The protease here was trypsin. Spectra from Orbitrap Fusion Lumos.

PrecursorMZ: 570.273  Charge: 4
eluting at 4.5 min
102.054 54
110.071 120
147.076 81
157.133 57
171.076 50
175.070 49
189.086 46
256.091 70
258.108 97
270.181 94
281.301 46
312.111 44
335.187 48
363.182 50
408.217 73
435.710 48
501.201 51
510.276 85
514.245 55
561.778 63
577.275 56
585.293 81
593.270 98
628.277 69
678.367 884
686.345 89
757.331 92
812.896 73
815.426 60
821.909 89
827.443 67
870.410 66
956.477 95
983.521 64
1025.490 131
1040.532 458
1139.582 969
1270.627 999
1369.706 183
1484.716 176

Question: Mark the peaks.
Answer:
E immonium	102.054
H immonium	110.071
a2	147.076
int(ST-H2O)	171.076
b2	175.070
int(ST)	189.086
b3-H2O	258.108
y7++	408.217
y4	510.276
y11++	585.293
y6	678.367
y16-H2O++	812.896
y7	815.426
y16++	821.909
y9	983.521
y10	1040.532
y12	1270.627
y13	1369.706
y14	1484.716

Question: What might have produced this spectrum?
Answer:
1) SSTSSSVGTDVTEGPAHPAPHTR (99%)

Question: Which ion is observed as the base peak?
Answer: m/z 1270.627 = y12; the last 12 residues (TEGPAHPAPHTR), charge 1+.